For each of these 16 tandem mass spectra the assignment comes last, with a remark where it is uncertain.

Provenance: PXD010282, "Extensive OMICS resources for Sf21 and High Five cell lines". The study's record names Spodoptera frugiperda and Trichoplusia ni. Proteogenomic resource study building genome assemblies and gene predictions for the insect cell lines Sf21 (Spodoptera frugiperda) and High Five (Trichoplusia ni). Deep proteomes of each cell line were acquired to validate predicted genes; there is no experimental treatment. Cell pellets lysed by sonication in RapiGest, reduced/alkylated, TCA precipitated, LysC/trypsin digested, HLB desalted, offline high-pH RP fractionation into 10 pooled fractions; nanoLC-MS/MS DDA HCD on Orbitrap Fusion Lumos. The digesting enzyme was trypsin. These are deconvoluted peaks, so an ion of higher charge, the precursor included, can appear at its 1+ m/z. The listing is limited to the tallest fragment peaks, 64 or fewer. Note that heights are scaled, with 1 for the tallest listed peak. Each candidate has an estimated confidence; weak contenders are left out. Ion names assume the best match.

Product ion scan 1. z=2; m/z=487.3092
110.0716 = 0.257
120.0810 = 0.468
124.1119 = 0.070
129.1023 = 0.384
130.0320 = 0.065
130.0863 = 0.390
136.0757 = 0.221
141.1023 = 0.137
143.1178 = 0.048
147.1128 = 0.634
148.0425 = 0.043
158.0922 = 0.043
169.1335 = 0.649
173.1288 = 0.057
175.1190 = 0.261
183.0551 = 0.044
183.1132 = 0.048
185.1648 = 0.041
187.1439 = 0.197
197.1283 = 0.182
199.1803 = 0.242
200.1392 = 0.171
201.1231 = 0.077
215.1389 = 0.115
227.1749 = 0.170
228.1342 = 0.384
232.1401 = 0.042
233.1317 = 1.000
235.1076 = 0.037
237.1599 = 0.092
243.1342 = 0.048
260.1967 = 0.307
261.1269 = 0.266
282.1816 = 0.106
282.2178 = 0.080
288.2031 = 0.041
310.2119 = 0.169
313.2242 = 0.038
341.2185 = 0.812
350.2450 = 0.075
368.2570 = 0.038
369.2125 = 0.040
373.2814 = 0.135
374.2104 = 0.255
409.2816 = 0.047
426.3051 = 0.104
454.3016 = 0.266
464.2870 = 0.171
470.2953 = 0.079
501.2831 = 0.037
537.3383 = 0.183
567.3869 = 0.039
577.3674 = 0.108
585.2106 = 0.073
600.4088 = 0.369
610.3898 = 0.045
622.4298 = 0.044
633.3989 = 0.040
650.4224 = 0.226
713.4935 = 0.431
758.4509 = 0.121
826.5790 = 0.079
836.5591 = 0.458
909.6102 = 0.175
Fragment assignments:
233.1317,a2
341.2185,int LIN
147.1128,y1
713.4935,y6
130.0863,y1-NH3
129.1023,y1-H2O
600.4088,y5
260.1967,y2
454.3016,int LLIN
261.1269,b2
374.2104,b3
650.4224,b6-CH4SO
537.3383,b5-CH4SO
197.1283,b2-CH4SO
310.2119,b3-CH4SO
373.2814,y3
470.2953,y4-NH3
826.5790,y7
Matches: {"M(ox)LLINLIK": "90%"}
Error: -0.3 ppm | Cleavages seen: 6 of 7

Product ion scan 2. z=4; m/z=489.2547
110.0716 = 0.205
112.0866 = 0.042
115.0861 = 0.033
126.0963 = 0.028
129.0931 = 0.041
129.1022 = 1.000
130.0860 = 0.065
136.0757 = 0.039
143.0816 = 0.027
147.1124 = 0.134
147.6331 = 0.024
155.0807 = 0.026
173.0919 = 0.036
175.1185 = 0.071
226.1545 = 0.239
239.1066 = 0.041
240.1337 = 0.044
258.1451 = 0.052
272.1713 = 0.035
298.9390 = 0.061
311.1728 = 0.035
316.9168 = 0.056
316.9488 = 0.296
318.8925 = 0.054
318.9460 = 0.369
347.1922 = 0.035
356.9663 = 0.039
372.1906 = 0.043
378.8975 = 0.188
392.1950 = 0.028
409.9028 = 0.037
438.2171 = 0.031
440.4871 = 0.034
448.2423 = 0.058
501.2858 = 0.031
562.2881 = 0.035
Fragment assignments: no ion series assigned
Matches: unidentified

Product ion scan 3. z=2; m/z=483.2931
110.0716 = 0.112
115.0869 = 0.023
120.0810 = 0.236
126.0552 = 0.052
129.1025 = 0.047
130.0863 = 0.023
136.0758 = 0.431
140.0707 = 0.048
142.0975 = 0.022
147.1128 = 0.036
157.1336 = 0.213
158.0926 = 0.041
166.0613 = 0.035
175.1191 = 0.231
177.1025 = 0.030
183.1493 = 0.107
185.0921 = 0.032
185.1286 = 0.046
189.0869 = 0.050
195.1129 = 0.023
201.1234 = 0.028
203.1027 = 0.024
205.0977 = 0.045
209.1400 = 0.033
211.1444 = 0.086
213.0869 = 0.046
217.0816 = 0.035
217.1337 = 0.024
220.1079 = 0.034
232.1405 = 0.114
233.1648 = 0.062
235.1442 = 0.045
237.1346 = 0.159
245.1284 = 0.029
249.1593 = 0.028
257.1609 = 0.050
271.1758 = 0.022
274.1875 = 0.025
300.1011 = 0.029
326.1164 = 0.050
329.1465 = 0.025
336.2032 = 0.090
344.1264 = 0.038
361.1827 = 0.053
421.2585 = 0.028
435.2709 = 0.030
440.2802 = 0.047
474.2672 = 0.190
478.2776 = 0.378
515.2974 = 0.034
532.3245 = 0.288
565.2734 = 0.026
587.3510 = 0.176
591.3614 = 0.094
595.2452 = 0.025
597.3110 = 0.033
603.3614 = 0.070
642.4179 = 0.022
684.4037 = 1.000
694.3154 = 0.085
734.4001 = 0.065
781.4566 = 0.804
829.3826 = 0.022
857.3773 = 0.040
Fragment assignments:
684.4037,y6
781.4566,y7
175.1191,y1
157.1336,a2
474.2672,y4
587.3510,y5
232.1405,y2
183.1493,int IP-CO
211.1444,int IP
361.1827,y3
185.1286,b2
158.0926,y1-NH3
195.1129,int PP
Matches: {"AIPPLLEGR": "98%"}
Error: +1.1 ppm | Cleavages seen: 7 of 8

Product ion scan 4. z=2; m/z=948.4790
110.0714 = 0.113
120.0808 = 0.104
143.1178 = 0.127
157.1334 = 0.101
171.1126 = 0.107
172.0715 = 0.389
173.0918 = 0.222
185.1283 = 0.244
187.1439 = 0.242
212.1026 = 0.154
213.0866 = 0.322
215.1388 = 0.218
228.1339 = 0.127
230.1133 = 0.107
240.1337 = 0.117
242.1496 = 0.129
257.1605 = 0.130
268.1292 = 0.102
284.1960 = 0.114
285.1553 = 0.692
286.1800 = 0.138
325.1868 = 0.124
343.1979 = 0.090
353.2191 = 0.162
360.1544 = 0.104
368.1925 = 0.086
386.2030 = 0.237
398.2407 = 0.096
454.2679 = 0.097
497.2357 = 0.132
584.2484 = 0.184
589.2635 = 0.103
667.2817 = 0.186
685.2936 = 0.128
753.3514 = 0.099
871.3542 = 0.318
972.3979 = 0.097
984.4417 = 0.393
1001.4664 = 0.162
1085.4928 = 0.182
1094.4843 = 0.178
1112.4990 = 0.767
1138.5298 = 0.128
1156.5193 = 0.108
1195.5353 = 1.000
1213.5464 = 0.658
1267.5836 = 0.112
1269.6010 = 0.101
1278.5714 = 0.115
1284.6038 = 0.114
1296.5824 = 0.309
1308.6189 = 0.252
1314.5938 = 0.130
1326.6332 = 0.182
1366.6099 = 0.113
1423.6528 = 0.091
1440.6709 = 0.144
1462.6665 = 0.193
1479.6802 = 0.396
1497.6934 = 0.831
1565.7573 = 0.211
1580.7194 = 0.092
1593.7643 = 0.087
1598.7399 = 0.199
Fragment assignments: no ion series assigned
Matches: not identified

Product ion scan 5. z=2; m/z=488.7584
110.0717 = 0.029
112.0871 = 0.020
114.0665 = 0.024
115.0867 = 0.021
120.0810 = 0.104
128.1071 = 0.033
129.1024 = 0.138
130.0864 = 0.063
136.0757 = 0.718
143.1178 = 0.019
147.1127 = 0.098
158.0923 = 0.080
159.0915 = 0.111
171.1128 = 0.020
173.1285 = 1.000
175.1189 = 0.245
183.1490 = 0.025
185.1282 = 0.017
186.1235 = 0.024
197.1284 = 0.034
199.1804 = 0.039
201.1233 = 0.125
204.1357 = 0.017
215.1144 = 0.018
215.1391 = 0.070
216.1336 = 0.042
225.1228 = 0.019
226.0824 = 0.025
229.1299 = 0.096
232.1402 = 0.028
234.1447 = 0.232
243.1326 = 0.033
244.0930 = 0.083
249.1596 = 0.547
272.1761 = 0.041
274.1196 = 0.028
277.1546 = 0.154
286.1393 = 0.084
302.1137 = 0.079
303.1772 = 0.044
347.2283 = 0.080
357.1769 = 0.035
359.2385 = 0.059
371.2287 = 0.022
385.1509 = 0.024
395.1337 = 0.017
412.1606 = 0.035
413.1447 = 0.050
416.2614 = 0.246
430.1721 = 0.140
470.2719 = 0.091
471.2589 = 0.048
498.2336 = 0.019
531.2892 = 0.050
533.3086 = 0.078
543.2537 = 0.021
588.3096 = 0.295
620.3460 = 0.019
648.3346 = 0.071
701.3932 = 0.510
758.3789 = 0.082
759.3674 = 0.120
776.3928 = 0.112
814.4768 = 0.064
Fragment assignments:
173.1285,a2
234.1447,y2
430.1721,int QDW
129.1024,y1-H2O
201.1233,b2
759.3674,y6-NH3
776.3928,y6
159.0915,imm. W
147.1127,y1
758.3789,y6-H2O
347.2283,y3
533.3086,y4
648.3346,y5
130.0864,y1-NH3
216.1336,y2-H2O
357.1769,int LQD
543.2537,int LQDW
Matches: {"SLQDWISK": "95%"}
Error: -0.3 ppm | Cleavages seen: 6 of 7

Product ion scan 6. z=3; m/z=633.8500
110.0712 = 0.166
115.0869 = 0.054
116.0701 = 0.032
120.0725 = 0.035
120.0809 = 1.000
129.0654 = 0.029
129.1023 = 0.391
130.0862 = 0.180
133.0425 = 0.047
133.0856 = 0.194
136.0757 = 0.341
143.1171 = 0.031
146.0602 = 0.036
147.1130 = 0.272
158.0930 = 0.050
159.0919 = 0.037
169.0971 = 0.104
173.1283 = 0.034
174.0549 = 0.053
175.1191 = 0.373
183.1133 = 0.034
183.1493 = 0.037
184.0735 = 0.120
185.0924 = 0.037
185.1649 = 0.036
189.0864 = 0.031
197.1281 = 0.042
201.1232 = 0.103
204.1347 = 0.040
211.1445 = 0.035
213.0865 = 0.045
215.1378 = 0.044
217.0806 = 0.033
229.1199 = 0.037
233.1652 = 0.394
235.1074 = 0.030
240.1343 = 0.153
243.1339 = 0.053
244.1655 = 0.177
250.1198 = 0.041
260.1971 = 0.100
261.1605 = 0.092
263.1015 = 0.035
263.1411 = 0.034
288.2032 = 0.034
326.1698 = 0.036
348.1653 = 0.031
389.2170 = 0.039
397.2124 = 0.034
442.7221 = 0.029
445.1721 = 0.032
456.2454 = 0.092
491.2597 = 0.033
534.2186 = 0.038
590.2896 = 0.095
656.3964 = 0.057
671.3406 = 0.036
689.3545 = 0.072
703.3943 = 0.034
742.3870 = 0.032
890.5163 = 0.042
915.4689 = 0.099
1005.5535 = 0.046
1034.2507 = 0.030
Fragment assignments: no ion series assigned
Matches: not identified

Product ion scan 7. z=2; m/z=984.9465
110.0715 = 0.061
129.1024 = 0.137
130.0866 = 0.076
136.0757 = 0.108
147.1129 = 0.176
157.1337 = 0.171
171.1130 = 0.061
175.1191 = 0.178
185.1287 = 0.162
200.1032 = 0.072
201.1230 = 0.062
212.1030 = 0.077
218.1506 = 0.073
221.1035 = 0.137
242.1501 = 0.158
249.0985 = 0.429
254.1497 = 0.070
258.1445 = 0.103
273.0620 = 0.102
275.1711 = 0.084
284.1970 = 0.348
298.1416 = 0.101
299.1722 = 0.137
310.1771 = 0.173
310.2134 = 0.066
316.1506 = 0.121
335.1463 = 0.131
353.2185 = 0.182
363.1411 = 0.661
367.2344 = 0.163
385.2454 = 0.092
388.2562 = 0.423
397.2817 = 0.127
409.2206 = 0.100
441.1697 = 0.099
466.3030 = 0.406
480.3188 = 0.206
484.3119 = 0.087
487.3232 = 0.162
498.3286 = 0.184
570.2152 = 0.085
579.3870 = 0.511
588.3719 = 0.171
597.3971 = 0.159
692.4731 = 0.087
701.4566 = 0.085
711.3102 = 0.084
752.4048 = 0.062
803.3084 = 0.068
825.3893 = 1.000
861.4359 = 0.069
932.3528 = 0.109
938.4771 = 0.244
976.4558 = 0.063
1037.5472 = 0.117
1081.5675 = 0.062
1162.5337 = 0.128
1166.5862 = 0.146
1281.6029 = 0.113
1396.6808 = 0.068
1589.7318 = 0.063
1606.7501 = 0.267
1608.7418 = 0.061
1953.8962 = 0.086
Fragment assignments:
825.3893,y7
938.4771,y8
147.1129,y1
310.1771,y2
129.1024,y1-H2O
136.0757,imm. Y
130.0866,y1-NH3
1608.7418,y14
110.0715,imm. H
Matches: {"DNMKSC(cam)GHTLSDDVVYK": "50%", "something unlisted": "50%"}

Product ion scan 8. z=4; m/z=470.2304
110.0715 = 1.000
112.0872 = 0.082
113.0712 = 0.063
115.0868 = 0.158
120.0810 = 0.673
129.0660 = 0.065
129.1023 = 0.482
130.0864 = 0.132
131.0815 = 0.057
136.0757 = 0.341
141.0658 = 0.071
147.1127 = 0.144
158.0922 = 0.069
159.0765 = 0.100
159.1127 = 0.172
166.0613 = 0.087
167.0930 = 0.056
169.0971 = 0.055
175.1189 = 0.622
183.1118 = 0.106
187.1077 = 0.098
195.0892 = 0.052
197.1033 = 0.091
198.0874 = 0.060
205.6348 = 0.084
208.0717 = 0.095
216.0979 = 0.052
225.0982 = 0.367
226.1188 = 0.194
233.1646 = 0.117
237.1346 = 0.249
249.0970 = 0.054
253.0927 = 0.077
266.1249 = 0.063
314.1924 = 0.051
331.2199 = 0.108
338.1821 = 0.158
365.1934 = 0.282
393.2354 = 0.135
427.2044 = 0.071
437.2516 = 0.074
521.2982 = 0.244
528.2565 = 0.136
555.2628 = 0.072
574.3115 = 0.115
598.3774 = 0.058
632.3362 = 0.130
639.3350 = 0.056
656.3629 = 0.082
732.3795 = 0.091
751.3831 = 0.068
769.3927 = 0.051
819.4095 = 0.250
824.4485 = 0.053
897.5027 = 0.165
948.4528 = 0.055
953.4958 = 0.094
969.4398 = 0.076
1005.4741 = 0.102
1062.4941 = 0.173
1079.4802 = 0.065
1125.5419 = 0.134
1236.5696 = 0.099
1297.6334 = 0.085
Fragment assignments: no ion series assigned
Matches: unidentified

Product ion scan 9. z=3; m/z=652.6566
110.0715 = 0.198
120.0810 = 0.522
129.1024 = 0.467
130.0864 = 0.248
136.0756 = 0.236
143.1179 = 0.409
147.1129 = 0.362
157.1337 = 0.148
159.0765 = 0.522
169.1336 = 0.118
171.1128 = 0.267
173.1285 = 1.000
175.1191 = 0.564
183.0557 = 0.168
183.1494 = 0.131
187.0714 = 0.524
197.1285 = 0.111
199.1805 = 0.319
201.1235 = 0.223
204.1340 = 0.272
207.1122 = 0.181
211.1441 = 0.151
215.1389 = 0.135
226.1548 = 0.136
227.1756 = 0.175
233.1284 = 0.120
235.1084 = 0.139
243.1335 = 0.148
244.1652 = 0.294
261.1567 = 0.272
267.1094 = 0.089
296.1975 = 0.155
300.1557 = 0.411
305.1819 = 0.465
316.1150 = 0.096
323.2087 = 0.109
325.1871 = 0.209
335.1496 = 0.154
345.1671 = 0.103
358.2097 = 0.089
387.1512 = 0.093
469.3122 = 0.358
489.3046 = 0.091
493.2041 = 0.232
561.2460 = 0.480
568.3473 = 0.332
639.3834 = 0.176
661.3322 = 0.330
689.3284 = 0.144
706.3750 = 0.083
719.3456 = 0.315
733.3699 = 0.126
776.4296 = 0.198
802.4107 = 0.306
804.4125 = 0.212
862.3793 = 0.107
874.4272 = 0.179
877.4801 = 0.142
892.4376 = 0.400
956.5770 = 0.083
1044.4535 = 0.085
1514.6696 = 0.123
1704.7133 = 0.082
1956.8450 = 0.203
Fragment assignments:
129.1024,y1-H2O
147.1129,y1
130.0864,y1-NH3
493.2041,b9^2
316.1150,b3
Matches: {"EEGGEEKPEEAKAEPAKK": "40%", "something unlisted": "60%"}

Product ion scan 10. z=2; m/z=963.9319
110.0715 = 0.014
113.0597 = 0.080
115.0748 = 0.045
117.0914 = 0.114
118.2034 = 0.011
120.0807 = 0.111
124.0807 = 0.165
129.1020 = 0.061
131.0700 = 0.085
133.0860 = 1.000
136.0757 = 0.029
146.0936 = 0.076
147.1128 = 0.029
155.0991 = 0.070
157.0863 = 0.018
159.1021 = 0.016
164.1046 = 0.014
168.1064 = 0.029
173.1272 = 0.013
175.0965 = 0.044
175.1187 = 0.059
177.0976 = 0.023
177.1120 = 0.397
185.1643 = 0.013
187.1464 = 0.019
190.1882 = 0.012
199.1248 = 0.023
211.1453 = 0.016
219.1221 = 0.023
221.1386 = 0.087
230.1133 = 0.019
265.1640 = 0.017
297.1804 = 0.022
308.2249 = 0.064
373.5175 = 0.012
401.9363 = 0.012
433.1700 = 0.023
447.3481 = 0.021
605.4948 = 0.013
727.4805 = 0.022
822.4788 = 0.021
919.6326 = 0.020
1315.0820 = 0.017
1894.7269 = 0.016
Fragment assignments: no ion series assigned
Matches: unassigned

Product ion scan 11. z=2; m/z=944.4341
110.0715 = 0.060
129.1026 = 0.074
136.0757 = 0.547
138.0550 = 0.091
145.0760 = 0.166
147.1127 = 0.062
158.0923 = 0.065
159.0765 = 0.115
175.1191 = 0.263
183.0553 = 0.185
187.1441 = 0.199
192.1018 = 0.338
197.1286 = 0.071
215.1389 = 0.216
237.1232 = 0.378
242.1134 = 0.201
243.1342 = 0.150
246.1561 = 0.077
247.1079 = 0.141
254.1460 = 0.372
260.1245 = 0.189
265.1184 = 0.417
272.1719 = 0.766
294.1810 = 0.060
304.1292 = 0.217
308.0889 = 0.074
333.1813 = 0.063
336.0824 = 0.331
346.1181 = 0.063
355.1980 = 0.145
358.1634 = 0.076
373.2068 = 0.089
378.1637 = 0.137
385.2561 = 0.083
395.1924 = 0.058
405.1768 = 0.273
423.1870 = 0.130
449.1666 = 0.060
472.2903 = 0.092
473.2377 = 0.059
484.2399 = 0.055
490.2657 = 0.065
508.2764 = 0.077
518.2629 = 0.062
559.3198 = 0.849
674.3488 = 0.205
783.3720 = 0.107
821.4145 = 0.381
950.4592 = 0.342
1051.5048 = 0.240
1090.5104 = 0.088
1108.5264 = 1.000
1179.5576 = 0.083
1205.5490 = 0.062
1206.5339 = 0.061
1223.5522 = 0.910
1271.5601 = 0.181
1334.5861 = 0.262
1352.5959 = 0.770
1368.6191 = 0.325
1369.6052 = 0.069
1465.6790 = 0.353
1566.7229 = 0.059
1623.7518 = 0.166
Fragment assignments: no ion series assigned
Matches: not identified

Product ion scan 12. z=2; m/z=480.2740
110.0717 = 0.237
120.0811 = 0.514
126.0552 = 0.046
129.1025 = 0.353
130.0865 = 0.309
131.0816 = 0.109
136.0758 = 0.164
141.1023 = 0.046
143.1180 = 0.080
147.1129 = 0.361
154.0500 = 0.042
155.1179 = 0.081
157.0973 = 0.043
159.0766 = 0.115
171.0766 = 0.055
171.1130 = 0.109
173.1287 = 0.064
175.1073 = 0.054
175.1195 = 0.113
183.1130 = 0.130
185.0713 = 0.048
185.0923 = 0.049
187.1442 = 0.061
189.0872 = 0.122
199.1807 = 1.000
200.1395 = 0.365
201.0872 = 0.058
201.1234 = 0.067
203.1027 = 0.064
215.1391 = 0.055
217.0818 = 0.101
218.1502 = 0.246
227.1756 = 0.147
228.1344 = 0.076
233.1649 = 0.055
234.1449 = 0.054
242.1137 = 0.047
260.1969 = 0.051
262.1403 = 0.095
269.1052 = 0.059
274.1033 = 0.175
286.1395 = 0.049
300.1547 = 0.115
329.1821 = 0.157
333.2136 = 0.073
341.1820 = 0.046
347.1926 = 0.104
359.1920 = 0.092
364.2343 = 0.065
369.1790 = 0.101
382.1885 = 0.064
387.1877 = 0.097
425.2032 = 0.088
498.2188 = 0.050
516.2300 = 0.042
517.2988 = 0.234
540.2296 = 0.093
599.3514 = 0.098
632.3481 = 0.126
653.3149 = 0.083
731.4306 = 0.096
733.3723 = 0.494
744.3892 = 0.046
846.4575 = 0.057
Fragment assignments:
199.1807,a2
733.3723,y7
200.1395,y2-H2O
147.1129,y1
129.1025,y1-H2O
130.0865,y1-NH3
218.1502,y2
517.2988,y5
274.1033,int TDG
329.1821,y3-H2O
227.1756,b2
300.1547,int GLE
347.1926,y3
387.1877,int ITDG
201.1234,y2-NH3
846.4575,y8
286.1395,int DGL
Matches: {"LITDGLEAK": "95%"}
Error: -0.1 ppm | Cleavages seen: 6 of 8

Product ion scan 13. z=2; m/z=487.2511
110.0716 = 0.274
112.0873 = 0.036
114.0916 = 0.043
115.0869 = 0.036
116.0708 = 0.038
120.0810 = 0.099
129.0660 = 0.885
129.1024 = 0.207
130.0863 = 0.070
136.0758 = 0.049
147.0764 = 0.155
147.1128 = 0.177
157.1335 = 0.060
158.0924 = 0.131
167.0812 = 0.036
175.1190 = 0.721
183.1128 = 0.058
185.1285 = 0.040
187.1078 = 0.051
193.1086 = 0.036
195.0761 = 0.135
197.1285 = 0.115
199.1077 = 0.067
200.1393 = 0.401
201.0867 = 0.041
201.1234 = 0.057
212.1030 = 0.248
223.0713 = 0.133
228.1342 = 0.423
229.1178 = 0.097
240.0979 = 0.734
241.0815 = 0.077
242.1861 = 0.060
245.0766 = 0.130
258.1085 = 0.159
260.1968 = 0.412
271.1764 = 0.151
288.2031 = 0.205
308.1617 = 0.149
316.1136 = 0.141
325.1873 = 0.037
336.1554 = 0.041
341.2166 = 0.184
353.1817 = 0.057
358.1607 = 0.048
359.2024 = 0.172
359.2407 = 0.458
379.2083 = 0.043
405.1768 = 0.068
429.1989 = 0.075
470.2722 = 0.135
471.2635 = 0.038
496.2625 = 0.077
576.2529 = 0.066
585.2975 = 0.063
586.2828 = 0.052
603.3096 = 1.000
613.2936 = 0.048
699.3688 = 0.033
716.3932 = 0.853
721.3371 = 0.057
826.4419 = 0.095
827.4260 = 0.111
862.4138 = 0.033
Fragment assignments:
603.3096,y5
716.3932,y6
240.0979,b2-H2O
175.1190,y1
359.2407,y3
288.2031,y2
258.1085,b2
271.1764,y2-NH3
316.1136,int DEA
470.2722,y4-H2O
158.0924,y1-NH3
245.0766,int DE
827.4260,y7-NH3
229.1178,int LD
826.4419,y7-H2O
241.0815,b2-NH3
429.1989,int LDEA
585.2975,y5-H2O
157.1335,int AL-CO
353.1817,b3-H2O
201.1234,int LD-CO
586.2828,y5-NH3
358.1607,int LDE
201.0867,int EA
185.1285,int AL
112.0873,imm. R-NH3
699.3688,y6-NH3
Matches: {"EQLDEALR": "85%", "something unlisted": "15%"}
Error: +0.0 ppm | Cleavages seen: 5 of 7

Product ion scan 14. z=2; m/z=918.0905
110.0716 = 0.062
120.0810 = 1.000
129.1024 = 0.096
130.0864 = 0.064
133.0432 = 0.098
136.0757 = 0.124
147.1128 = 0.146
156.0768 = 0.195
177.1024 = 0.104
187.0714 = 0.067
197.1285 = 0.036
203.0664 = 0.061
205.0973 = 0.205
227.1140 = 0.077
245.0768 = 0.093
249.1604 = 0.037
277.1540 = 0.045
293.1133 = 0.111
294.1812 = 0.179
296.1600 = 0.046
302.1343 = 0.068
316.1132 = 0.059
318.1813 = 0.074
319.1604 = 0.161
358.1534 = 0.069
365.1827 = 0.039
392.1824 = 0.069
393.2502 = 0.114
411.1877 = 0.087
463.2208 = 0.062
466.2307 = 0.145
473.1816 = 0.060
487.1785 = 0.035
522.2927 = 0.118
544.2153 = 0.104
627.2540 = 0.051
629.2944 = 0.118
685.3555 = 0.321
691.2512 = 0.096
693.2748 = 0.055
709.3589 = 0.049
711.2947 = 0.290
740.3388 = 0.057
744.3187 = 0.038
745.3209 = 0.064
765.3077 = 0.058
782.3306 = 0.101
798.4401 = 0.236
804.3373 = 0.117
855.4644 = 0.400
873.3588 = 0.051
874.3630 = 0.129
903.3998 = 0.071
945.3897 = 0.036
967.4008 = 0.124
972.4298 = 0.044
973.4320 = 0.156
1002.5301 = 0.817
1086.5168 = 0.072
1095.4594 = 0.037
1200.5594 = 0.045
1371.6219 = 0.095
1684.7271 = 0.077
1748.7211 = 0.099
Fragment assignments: no ion series assigned
Matches: no peptide assigned

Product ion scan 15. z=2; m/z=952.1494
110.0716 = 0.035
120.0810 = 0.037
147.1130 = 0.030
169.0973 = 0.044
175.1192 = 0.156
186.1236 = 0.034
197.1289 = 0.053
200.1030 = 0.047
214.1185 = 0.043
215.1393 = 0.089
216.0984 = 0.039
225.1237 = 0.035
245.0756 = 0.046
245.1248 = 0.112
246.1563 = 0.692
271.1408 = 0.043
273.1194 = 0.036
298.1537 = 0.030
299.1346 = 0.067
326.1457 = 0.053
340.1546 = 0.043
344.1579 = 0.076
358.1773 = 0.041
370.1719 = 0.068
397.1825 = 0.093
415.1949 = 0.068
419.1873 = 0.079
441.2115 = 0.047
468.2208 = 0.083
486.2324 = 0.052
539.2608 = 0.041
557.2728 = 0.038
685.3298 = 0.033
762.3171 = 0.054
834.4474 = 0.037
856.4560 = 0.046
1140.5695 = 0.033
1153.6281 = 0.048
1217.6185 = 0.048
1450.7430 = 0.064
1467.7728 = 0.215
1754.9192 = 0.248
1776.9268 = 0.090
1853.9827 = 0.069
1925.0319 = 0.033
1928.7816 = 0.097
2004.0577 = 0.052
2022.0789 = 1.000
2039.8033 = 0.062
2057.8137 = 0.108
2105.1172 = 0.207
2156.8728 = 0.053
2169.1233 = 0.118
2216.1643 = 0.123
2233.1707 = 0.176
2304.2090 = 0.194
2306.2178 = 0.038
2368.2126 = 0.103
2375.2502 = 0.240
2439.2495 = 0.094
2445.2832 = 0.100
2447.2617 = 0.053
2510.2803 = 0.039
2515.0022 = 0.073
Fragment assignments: no ion series assigned
Matches: unidentified

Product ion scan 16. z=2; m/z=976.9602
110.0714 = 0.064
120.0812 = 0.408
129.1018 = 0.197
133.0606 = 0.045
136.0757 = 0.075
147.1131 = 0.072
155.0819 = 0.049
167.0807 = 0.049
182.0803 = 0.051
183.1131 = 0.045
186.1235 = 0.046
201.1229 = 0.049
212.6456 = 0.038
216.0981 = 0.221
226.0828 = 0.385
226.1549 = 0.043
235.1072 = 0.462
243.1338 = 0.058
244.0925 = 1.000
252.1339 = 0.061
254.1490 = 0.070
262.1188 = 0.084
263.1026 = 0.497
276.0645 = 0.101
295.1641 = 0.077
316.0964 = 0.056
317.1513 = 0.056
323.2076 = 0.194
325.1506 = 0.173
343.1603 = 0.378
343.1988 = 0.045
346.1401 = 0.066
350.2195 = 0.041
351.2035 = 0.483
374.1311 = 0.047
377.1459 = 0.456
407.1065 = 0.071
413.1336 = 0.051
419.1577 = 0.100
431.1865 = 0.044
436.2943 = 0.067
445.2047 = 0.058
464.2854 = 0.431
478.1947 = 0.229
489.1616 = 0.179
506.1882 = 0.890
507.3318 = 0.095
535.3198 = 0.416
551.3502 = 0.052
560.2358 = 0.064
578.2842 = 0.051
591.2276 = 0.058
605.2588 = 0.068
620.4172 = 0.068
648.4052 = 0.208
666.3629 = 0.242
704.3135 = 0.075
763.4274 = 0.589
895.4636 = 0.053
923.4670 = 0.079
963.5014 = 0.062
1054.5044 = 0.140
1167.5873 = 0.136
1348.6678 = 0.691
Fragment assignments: no ion series assigned
Matches: no reliable match